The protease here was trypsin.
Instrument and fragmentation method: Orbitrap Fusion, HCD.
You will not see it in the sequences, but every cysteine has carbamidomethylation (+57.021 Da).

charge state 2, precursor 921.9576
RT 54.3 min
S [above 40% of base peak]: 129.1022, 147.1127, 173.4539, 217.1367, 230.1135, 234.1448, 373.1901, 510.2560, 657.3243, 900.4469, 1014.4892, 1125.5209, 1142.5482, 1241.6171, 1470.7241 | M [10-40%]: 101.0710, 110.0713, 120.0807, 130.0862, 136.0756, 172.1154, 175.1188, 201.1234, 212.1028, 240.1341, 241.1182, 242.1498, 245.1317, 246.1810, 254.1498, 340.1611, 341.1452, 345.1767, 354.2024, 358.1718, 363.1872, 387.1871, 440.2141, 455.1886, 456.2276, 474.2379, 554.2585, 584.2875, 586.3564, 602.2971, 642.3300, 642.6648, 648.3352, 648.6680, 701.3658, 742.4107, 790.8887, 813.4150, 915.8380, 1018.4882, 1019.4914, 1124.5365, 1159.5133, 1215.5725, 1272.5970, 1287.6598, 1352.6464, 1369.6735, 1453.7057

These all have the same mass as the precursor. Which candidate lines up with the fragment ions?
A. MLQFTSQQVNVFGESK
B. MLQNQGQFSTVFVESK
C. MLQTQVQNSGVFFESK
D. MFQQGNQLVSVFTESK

Answer: C
The b and y ions that match come to 6 for A, 6 for B, 17 for C and 3 for D.

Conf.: almost certain, 99%
Peak assignments: Imm-Q 101.07 | Imm-F 120.08 | y1-H2O 129.10 | y1-NH3 130.09 | y1 147.11 | QT-H2O internal 212.10 | a2 217.14 | QT internal 230.11 | y2 234.14 | LQ internal 242.15 | b2 245.13 | QTQ-H2O internal 340.16 | y3-H2O 345.18 | QTQ internal 358.17 | y3 363.19 | b3 373.19 | b4-H2O 456.23 | b4 474.24 | y4 510.26 | b5-H2O 584.29 | b5 602.30 | y5 657.32 | b6 701.37 | y14-H2O++ 790.89 | y7 813.42 | y8 900.45 | y9 1014.49 | y10-H2O 1124.54 | y10-NH3 1125.52 | y10 1142.55 | y11 1241.62 | y12-NH3 1352.65 | y12 1369.67 | y13-NH3 1453.71 | y13 1470.72